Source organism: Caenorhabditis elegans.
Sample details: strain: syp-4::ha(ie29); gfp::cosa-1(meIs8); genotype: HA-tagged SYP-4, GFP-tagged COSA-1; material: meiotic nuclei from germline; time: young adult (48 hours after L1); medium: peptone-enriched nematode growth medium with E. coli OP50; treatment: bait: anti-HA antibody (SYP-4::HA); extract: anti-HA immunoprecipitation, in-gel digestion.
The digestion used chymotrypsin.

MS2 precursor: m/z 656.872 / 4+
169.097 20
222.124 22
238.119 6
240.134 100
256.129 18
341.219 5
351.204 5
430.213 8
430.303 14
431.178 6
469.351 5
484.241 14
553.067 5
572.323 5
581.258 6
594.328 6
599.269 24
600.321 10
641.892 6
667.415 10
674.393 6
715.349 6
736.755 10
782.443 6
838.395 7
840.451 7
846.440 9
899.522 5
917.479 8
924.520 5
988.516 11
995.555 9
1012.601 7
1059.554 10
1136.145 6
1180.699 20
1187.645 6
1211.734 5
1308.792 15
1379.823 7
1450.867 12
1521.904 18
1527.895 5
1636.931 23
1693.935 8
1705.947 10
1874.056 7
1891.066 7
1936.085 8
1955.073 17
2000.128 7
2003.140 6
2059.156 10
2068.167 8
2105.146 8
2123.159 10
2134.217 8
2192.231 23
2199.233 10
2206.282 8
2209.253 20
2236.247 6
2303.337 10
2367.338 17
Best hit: EKPASLDDIKKVIKAAADGPM[+15.9949]KGIL (0.90)
Mods: oxidation on M21
Chemical formula: C116H202N30O36S
Calculated mass: 2623.4619 Da
Share of listed intensity explained: 49%
Neutral mass: 2623.459 Da
Order taken from the database: E1-K2, P3-A4, S5-K10, K11-I13, D18-G19, P20-M21, K22-L25
What each peak is:
169.097 b3-H2O^2+
238.119 int(PAS-H2O)
240.134 b2-H2O
256.129 int(PAS)
430.213 int(GPM[+15.9949]K)
430.303 y4
431.178 int(SLDD)
469.351 int(IKKV)
484.241 int(PASLD)
594.328 y12^2+
599.269 int(PASLDD)
667.415 y7-CH4SO
674.393 y6
782.443 y8-CH4SO
838.395 b8-H2O
846.440 y8
917.479 y9
924.520 y10-CH4SO
988.516 y10
995.555 y11-CH4SO
1059.554 y11
1187.645 y12
1527.895 y15
2199.233 y21
2206.282 y22-CH4SO
2303.337 y23-CH4SO
2367.338 y23